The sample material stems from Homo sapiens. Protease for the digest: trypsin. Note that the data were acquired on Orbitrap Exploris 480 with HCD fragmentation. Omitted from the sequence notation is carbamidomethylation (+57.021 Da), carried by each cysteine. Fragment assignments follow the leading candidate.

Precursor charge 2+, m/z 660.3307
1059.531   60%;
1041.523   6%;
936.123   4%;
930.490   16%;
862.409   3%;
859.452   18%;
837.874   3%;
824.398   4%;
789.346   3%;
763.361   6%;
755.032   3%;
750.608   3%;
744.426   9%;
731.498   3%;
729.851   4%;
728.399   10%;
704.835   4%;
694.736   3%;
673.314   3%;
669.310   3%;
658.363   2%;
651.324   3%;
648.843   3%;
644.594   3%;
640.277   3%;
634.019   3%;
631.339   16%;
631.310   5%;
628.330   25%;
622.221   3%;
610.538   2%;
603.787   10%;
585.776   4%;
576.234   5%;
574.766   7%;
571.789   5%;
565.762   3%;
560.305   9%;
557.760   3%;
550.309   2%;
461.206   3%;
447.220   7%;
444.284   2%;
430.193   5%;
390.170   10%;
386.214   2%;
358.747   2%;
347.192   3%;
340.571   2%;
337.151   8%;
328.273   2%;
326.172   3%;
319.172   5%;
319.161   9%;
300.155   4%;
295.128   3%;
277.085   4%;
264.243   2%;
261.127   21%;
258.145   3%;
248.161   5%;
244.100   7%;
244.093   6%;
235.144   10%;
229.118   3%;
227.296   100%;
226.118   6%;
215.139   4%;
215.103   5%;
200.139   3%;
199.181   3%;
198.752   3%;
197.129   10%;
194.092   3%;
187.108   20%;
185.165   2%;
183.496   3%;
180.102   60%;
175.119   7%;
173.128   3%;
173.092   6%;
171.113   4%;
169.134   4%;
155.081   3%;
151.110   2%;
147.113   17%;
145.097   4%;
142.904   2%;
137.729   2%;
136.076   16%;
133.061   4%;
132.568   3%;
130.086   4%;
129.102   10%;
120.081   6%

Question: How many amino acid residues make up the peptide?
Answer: 12 amino acid residues.

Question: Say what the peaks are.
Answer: 147.113 y1 +K, 319.161 y3 +GD, 447.220 y4 +Q, 560.305 y5 +I, 631.339 y6 +A, 744.426 y7 +I, 859.452 y8 +D, 930.490 y9 +A, 1059.531 y10 +E, 603.787 y11++ +M[+15.9949], 261.127 b2 +LM[+15.9949], 390.170 b3 +E, 461.206 b4 +A, 576.234 b5 +D, 129.102 y1-H2O, 130.086 y1-NH3, 430.193 y4-NH3, 1041.523 y10-H2O, 571.789 y11-CH4SO++, 197.129 b2-CH4SO, 326.172 b3-CH4SO, 628.330 parent-CH4SO++, 651.324 parent-H2O++, 300.155 int. ADI

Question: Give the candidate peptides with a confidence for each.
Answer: LM[+15.9949]EADIAIQGDK
Certainty: confident

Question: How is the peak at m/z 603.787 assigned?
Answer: m/z 603.787 is assigned as y11++, that is, the last 11 residues (MEADIAIQGDK), charge 2+.

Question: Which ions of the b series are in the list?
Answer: b2, b3, b4 and b5.

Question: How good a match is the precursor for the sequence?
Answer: Compared with the calculated m/z (660.3292), the error amounts to +2.3 ppm.

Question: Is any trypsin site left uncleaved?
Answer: There are none.